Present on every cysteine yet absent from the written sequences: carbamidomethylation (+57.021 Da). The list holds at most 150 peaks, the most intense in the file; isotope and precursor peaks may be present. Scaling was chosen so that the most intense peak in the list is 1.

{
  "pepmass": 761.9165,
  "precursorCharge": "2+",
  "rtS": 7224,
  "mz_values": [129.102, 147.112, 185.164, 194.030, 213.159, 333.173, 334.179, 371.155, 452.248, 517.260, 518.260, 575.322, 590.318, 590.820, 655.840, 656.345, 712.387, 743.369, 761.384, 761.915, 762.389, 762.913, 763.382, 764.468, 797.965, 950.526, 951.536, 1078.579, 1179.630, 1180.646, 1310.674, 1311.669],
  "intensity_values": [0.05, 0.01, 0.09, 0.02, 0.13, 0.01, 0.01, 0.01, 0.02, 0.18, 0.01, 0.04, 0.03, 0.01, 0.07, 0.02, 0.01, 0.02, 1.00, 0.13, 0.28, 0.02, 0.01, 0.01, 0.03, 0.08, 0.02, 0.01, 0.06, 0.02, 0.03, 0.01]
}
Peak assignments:
129.102: y1-H2O
147.112: y1
185.164: a2
213.159: b2
452.248: y4
590.318: y11++
590.820: y11++ 13C
655.840: y12++
656.345: y12++ 13C
712.387: y13++
761.915: p++
764.468: y7
950.526: y9
951.536: y9 13C
1078.579: y10
1179.630: y11
1310.674: y12
1311.669: y12 13C
Peptide: VLMTQGEALKGFTK
Estimated probability: 0.99
Other contenders: none
PTMs: none; Molecular formula: C68H115N17O20S; Monoisotopic mass: 1521.8225 Da; Mass error: -2.7 ppm; Share of listed intensity explained: 32%; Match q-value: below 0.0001; From protein: 3-methylmercaptopropionyl-CoA dehydrogenase (PP_0368, Q88QW6)

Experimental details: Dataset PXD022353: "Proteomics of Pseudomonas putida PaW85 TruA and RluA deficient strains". The origin of the sample is Pseudomonas putida KT2440. Recorded for this sample: strain: PaW85 (KT2440 isogenic); material: whole cells; genotype: rluA deletion; medium: M9 glucose + casamino acids; time: mid-log phase. The sample was digested using trypsin. The peptides were measured on LTQ Orbitrap XL.